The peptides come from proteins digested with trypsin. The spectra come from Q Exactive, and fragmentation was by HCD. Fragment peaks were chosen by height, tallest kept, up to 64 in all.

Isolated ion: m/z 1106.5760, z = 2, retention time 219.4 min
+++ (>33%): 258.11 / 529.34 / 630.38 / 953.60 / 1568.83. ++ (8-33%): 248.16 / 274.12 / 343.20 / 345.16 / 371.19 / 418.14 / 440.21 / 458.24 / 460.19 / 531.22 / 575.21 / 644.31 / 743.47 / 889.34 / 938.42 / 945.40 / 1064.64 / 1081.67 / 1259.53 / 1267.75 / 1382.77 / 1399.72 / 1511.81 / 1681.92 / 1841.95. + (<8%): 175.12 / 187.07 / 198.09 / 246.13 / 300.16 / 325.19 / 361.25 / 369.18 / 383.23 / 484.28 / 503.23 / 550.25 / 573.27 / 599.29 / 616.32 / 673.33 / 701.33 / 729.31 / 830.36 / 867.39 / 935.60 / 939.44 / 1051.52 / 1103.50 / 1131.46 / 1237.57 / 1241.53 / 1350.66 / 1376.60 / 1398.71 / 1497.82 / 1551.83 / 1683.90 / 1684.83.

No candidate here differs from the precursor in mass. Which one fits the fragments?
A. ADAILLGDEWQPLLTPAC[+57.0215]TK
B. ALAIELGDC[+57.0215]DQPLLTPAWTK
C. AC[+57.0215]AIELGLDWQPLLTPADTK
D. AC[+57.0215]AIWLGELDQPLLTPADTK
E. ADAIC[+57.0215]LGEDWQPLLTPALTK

ADAIC[+57.0215]LGEDWQPLLTPALTK, listed as E.

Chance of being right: 99%
Peak annotations: 187.07 b(2), 246.13 internal-IC[+57.0215]-CO, 248.16 y(2), 258.11 b(3), 274.12 internal-IC[+57.0215], 343.20 a(4), 345.16 internal-AIC[+57.0215], 361.25 y(3), 371.19 b(4), 383.23 internal-LTPA, 458.24 internal-AIC[+57.0215]L, 460.19 internal-DAIC[+57.0215], 503.23 a(5), 529.34 y(5), 531.22 b(5), 616.32 a(6), 630.38 y(6), 644.31 b(6), 673.33 a(7), 701.33 b(7), 743.47 y(7), 935.60 y(9)-H2O, 945.40 b(9), 953.60 y(9), 1064.64 y(10)-NH3, 1081.67 y(10), 1241.53 b(11)-H2O, 1259.53 b(11), 1267.75 y(11), 1382.77 y(12), 1511.81 y(13), 1568.83 y(14), 1681.92 y(15), 1841.95 y(16)